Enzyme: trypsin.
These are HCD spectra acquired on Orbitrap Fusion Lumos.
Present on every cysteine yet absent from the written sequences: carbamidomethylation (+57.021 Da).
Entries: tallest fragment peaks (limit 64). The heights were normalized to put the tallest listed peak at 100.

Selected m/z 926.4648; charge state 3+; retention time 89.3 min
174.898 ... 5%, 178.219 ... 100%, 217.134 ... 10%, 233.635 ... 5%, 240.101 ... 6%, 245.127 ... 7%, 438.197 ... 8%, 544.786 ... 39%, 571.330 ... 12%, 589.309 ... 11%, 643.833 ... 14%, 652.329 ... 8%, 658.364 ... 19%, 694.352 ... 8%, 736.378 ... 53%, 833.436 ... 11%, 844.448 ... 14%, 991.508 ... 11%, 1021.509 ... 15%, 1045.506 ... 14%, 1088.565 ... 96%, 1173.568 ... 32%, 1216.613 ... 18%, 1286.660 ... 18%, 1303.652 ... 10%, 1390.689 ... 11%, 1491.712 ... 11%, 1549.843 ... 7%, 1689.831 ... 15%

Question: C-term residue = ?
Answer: Arginine (R)

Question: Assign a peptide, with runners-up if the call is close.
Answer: (-17.03)-QLLHNFPPDQLTSSGAPFWSGPK(+114.04)R
Conf.: very high, 99%
Alternative assignments: none in contention

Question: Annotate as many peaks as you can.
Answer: 1088.57 = y8, 736.38 = b6, 544.79 = y8²⁺, 1173.57 = b10, 658.36 = y5, 1286.66 = b11, 1216.61 = y10, 1689.83 = b16, 1021.51 = y18²⁺, 844.45 = y6, 643.83 = b11²⁺, 1045.51 = b9, 571.33 = y4, 1491.71 = y13, 589.31 = b5, 833.44 = b7, 991.51 = y7, 1390.69 = y12, 1303.65 = y11, 217.13 = int(FP-CO), 652.33 = y11²⁺, 438.20 = int(PPDQ), 694.35 = b12²⁺, 245.13 = int(FP)

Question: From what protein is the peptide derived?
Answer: Ubiquitin-like modifier-activating enzyme 1 (UBA1, P22314), residues 724 to 747.

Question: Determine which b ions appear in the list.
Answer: b5, b6, b7, b9, b10, b11, b12 and b16.

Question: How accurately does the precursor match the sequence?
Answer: Error +0.2 ppm vs. calculated m/z 926.4647.

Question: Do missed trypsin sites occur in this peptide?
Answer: None present.